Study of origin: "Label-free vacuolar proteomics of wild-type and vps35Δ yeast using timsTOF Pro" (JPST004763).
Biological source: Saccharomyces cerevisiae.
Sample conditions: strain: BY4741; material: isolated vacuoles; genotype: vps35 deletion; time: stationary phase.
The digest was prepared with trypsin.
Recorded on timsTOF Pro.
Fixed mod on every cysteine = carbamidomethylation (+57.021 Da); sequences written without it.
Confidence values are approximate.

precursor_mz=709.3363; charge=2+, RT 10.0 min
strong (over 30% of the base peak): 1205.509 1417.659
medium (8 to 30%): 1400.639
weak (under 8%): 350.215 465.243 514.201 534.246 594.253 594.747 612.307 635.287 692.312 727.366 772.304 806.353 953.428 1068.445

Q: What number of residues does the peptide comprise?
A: The peptide has 12 residues.

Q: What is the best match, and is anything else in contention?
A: LVHDFNGTMNNR (0.99)

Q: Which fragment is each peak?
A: {"y4": 534.246, "y5": 635.287, "y6": 692.312, "y7": 806.353, "y8": 953.428, "y9": 1068.445, "y10": 1205.509, "b3": 350.215, "b4": 465.243, "b5": 612.307, "y10-H2O²⁺": 594.253, "y10-NH3²⁺": 594.747, "precursor": 1417.659, "internal-HDFN": 514.201}

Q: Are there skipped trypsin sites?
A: It has none.